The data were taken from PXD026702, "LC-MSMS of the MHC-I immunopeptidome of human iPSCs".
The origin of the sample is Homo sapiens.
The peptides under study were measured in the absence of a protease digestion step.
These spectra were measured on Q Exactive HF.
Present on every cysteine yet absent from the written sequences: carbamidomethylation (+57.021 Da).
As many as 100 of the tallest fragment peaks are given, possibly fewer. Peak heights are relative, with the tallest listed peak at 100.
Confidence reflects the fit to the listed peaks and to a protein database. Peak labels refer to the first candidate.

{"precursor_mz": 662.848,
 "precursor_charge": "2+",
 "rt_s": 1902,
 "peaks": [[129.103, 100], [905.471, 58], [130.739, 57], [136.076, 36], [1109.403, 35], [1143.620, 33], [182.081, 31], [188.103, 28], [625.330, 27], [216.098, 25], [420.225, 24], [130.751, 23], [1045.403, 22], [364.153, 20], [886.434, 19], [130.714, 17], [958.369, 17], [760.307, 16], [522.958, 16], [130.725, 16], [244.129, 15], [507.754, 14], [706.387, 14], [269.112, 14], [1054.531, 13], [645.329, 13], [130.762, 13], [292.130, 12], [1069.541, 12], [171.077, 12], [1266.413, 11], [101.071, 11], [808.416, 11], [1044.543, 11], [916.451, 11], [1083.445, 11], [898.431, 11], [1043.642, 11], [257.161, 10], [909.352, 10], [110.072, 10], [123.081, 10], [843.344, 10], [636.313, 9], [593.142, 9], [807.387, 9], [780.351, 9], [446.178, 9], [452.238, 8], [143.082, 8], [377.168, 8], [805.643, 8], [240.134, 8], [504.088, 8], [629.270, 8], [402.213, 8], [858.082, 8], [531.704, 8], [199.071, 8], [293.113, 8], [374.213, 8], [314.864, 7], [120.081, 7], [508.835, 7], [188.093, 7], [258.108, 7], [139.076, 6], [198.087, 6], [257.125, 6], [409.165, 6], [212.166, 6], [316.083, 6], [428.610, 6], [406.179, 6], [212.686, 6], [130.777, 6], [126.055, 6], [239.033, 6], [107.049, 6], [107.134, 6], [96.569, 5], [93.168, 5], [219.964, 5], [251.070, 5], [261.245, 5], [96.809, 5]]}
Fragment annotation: {"182.081": "y1 +Y", "808.416": "y7", "905.471": "y8 +P", "257.161": "b2 +KQ", "420.225": "b3 +Y", "916.451": "b8", "1044.543": "b9 +K", "1143.620": "b10 +V", "240.134": "b2-NH3", "402.213": "b3-H2O", "625.330": "internal PPNTSK", "101.071": "imm Q", "136.076": "imm Y"}
Candidate sequences:
1) KQYPPNTSKVY: 99%
Calculated mass: 1323.6823 Da
Intensity explained: 24%
From protein: Nicotinamide phosphoribosyltransferase (NAMPT, P43490)
Observed mass: 1323.681 Da
Order taken from the database: K1-Q2, P5-S8